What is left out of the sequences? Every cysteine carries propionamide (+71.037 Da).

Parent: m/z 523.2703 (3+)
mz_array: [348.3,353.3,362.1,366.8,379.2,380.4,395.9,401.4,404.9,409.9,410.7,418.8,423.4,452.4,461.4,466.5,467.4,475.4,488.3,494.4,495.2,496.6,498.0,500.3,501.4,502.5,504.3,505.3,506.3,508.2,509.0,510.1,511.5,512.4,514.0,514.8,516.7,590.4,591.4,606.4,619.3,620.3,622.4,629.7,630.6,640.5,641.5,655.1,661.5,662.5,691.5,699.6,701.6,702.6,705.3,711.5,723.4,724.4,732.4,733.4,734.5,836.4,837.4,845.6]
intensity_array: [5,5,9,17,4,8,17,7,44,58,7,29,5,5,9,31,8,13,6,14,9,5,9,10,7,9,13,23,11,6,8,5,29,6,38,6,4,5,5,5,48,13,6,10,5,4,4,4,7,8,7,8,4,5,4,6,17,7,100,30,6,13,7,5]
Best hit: LQHENTLLDVEEK
Confidence: 0.99
Monoisotopic mass: 1566.7890 Da; Intensity explained: 51%; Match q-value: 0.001; Organism: Clostridioides difficile; Neutral mass: 1566.789 Da; Residues whose order the peaks leave open: L1-H3, V10-K13
Fragment assignments:
* 362.1 = b6²⁺ or b3-NH3
* 366.8 = y6²⁺
* 379.2 = b3
* 409.9 = b7-H2O²⁺
* 418.8 = b7²⁺
* 423.4 = y7²⁺
* 466.5 = b8-H2O²⁺
* 475.4 = b8²⁺
* 504.3 = y4
* 508.2 = b4
* 619.3 = y5
* 620.3 = y5 13C
* 622.4 = b5
* 705.3 = b6-H2O
* 723.4 = b6
* 724.4 = b6 13C
* 732.4 = y6
* 733.4 = y6 13C
* 836.4 = b7
* 837.4 = b7 13C

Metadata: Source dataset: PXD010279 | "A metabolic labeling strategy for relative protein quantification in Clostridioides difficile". This sample is of Clostridioides difficile 630 origin. The study establishes 15N metabolic labeling for relative protein quantification in Clostridioides difficile 630Δerm. Cytosolic proteomes of cells grown in complex medium (BHI) and two minimal media (CDMM, CDCM), harvested in late exponential and early stationary phase in biological triplicates, were spiked with a 15N-labelled heavy standard and compared with label-free quantification (NSAF, LFQ). Sample conditions: strain: 630Δerm; material: cells; extract: cytosolic protein fraction; medium: brain heart infusion (BHI) complex medium; time: late exponential phase; internal standard: 15N-labelled cells grown on 15N-CDCM. Enzyme: trypsin. Spectra were acquired by CID fragmentation; the instrument was LTQ Orbitrap Velos. MS2 resolution: low (0.5 m/z tolerance).